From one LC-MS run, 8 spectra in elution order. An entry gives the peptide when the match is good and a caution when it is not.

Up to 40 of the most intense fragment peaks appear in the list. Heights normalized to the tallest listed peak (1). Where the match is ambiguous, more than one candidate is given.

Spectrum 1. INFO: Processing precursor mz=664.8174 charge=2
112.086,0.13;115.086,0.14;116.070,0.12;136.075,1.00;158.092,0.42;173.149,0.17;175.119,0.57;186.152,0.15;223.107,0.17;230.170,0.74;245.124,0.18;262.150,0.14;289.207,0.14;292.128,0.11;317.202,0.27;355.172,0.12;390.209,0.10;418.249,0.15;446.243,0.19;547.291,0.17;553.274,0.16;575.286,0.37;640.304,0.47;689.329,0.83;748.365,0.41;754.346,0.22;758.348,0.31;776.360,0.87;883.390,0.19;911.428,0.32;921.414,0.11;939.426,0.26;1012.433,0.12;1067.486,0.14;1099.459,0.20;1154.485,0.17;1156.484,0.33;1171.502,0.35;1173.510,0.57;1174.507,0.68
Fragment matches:
m/z 175.119: y1
m/z 262.150: y2
m/z 390.209: y3
m/z 553.274: y4
m/z 640.304: y5
m/z 754.346: y6
m/z 883.390: y7
m/z 1012.433: y8
m/z 317.202: b1
m/z 446.243: b2
m/z 575.286: b3
m/z 689.329: b4
m/z 776.360: b5
m/z 939.426: b6
m/z 1067.486: b7
m/z 158.092: y1-NH3
m/z 245.124: y2-NH3
m/z 758.348: b5-H2O
m/z 921.414: b6-H2O
m/z 289.207: a1
m/z 418.249: a2
m/z 547.291: a3
m/z 748.365: a5
m/z 911.428: a6
m/z 292.128: int. YQ
m/z 112.086: imm(R-NH3)
m/z 136.075: imm(Y)
m/z 230.170: whole tag
Possible sequences:
  [+229.1629]-SQ[+0.9840]ENSYQSR (99%)
Calculated mass: 1327.6207 Da
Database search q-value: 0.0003
Observed mass: 1327.620 Da
Residues the ladder does not order: none

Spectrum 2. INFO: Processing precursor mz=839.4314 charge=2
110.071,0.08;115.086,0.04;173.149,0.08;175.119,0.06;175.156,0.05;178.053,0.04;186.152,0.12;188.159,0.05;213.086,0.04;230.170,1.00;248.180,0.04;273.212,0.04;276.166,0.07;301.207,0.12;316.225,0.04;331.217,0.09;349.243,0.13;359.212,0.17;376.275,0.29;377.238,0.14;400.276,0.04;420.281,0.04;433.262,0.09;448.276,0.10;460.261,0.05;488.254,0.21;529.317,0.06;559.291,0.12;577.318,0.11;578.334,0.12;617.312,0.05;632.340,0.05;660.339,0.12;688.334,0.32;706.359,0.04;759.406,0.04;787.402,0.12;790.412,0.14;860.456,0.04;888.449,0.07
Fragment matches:
m/z 376.275: y1
m/z 578.334: y3
m/z 790.412: y5
m/z 359.212: b1
m/z 488.254: b2
m/z 559.291: b3
m/z 688.334: b4
m/z 787.402: b5
m/z 888.449: b6
m/z 331.217: a1
m/z 460.261: a2
m/z 660.339: a4
m/z 759.406: a5
m/z 860.456: a6
m/z 230.170: whole tag
Possible sequences:
  [+229.1629]-EEAQ[+0.9840]VTPDSDK[+229.1629] (99%)
Calculated mass: 1676.8511 Da
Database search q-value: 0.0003
Observed mass: 1676.848 Da
Residues the ladder does not order: P7-D8, S9-D10

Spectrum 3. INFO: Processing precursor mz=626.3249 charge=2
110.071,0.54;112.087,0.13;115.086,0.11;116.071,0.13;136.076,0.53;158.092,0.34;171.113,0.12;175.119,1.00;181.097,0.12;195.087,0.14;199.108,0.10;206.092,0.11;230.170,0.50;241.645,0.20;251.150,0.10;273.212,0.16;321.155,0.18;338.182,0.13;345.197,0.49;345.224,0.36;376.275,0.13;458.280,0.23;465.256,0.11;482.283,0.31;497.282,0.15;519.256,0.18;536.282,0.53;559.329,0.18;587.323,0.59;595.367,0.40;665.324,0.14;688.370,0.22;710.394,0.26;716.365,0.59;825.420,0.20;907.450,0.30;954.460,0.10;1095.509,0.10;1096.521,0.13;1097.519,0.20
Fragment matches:
m/z 175.119: y1
m/z 338.182: y2
m/z 536.282: y4
m/z 665.324: y5
m/z 907.450: y7
m/z 345.197: b1
m/z 458.280: b2
m/z 587.323: b3
m/z 716.365: b4
m/z 158.092: y1-NH3
m/z 321.155: y2-NH3
m/z 519.256: y4-NH3
m/z 559.329: a3
m/z 688.370: a4
m/z 171.113: int. PT-CO
m/z 181.097: int. PT-H2O
m/z 199.108: int. PT
m/z 112.087: imm(R-NH3)
m/z 136.076: imm(Y)
m/z 230.170: whole tag
Possible sequences:
  [+229.1629]-DLEQ[+0.9840]PTYR (99%)
Calculated mass: 1250.6346 Da
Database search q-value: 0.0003
Observed mass: 1250.635 Da
Residues the ladder does not order: P5-T6

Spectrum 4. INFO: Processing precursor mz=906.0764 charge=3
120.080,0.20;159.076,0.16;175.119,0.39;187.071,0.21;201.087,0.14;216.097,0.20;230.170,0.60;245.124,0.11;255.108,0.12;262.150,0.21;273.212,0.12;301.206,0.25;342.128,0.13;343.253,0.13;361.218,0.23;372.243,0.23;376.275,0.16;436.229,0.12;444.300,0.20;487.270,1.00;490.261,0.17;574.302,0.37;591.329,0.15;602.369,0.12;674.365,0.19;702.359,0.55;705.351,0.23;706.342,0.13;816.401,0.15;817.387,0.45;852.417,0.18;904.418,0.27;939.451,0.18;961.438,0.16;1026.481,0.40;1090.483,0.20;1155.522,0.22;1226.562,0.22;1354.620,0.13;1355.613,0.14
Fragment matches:
m/z 175.119: y1
m/z 262.150: y2
m/z 361.218: y3
m/z 490.261: y4
m/z 705.351: y6
m/z 852.417: y7
m/z 939.451: y8
m/z 1026.481: y9
m/z 1155.522: y10
m/z 1226.562: y11
m/z 1354.620: y13
m/z 301.206: b1
m/z 372.243: b2
m/z 487.270: b3
m/z 574.302: b4
m/z 702.359: b5
m/z 817.387: b6
m/z 904.418: b7
m/z 961.438: b8
m/z 1090.483: b9
m/z 245.124: y2-NH3
m/z 273.212: a1
m/z 674.365: a5
m/z 159.076: int. TG
m/z 187.071: int. AD
m/z 201.087: int. AE
m/z 216.097: int. SQ
m/z 120.080: imm(F)
m/z 230.170: whole tag
m/z 1355.613: y13 M+1
Possible sequences:
  [+229.1629]-AADSQN[+0.9840]SGEGNTGAAESSFSQEVSR (95%)
Calculated mass: 2715.2059 Da
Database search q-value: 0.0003
Observed mass: 2715.207 Da
Residues the ladder does not order: G10-T12, G13-A14, S20-Q21

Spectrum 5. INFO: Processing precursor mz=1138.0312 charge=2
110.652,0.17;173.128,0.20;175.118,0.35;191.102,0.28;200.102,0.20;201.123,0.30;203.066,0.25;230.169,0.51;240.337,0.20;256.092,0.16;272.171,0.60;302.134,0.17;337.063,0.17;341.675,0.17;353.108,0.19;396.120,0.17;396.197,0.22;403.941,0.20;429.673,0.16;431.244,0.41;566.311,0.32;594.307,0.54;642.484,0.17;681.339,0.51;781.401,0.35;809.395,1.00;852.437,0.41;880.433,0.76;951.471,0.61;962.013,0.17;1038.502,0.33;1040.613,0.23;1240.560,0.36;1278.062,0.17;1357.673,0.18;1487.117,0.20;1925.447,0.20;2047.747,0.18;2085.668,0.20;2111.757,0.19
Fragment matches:
m/z 191.102: y2
m/z 431.244: b3
m/z 594.307: b4
m/z 681.339: b5
m/z 809.395: b6
m/z 880.433: b7
m/z 951.471: b8
m/z 1038.502: b9
m/z 1240.560: b11
m/z 566.311: a4
m/z 781.401: a6
m/z 852.437: a7
m/z 302.134: int. SDV
m/z 230.169: whole tag
Possible sequences:
  [+229.1629]-GGSYSQAASSN[+0.9840]SAQGSDVSLTA (90%)
Calculated mass: 2274.0451 Da
Observed mass: 2274.048 Da
Residues the ladder does not order: G1-S3, S10-N11, S12-L20, T21-A22

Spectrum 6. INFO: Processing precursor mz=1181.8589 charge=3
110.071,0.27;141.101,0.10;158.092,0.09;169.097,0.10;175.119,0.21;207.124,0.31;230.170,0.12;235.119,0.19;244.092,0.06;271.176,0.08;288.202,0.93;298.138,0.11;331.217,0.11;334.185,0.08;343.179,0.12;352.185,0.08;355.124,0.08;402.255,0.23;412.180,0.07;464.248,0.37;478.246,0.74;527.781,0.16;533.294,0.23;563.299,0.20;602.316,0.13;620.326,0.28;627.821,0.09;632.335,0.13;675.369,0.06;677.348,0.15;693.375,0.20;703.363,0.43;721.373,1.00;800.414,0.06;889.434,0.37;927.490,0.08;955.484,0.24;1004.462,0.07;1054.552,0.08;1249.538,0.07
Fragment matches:
m/z 175.119: y1
m/z 288.202: y2
m/z 632.335: y6
m/z 889.434: y9
m/z 1004.462: y10
m/z 331.217: b1
m/z 402.255: b2
m/z 533.294: b3
m/z 620.326: b4
m/z 721.373: b5
m/z 955.484: b7
m/z 478.246: b7++
m/z 1054.552: b8
m/z 527.781: b8++
m/z 563.299: b9++
m/z 627.821: b10++
m/z 158.092: y1-NH3
m/z 271.176: y2-NH3
m/z 602.316: b4-H2O
m/z 703.363: b5-H2O
m/z 800.414: b6-H2O
m/z 693.375: a5
m/z 927.490: a7
m/z 141.101: int. PA-CO
m/z 169.097: int. PA
m/z 207.124: int. PH-CO
m/z 235.119: int. PH
m/z 244.092: int. EN
m/z 298.138: int. AEP
m/z 334.185: int. PHV
m/z 412.180: int. PAEN
m/z 110.071: imm(H)
m/z 230.170: whole tag
Possible sequences:
  [+229.1629]-TAMSTPHVAEPAENEQDEQDEN[+0.9840]GAEASADLR selected as M+1 (60%)
  [+229.1629]-TAMSTPHVAEPAEN[+0.9840]EQDEQDEN[+0.9840]GAEASADLR (10%)
  [+229.1629]-TAMSTPHVAEPAENEQ[+0.9840]DEQDEN[+0.9840]GAEASADLR (10%)
  [+229.1629]-TAMSTPHVAEPAENEQDEQ[+0.9840]DEN[+0.9840]GAEASADLR (5%)
Observed mass: 3542.555 Da (M+1 peak)

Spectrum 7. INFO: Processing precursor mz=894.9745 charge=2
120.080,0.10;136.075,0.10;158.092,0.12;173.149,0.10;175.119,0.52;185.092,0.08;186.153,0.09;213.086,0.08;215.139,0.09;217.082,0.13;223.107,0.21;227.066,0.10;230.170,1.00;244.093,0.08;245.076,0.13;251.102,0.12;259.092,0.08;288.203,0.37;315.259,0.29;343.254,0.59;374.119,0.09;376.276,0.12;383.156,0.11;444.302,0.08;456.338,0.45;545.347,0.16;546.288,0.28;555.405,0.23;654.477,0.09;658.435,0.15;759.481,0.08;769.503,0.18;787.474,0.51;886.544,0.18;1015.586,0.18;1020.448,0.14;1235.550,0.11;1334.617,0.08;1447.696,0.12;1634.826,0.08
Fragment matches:
m/z 175.119: y1
m/z 288.203: y2
m/z 546.288: y4
m/z 1020.448: y8
m/z 343.254: b1
m/z 456.338: b2
m/z 555.405: b3
m/z 654.477: b4
m/z 769.503: b5
m/z 158.092: y1-NH3
m/z 315.259: a1
m/z 217.082: int. TD
m/z 245.076: int. DQ[+0.9840]
m/z 259.092: int. Q[+0.9840]E
m/z 374.119: int. DQ[+0.9840]E
m/z 230.170: whole tag
Possible sequences:
  [+229.1629]-LLVVDQ[+0.9840]ETDEELR (95%)
Calculated mass: 1787.9356 Da
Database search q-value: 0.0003
Observed mass: 1787.934 Da
Residues the ladder does not order: Q6-D9

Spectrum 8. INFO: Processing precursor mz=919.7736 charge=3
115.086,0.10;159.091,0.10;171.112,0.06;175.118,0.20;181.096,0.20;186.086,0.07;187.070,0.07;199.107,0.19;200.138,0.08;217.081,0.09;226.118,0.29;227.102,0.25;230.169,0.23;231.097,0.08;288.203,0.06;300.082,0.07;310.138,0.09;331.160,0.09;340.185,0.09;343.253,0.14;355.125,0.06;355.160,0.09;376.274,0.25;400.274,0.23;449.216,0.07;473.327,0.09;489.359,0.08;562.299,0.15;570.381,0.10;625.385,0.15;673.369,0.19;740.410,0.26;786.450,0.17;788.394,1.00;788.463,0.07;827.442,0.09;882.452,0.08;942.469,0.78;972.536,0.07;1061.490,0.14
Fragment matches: no ion series assigned
Possible sequences: unidentified
Observed mass: 2756.299 Da

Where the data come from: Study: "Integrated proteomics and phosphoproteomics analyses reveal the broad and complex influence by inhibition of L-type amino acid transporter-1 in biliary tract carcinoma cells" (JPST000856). This one is from Homo sapiens. Four biliary tract cancer cell lines were treated with the LAT1-specific inhibitor JPH203 to examine changes in protein expression and phosphorylation signalling. Treated and control samples of each cell line were labelled with tandem mass tags and analysed as whole proteome and as IMAC-enriched phosphoproteome, each labelled set split into several fractions. The digesting enzyme was trypsin. MS used: Q Exactive.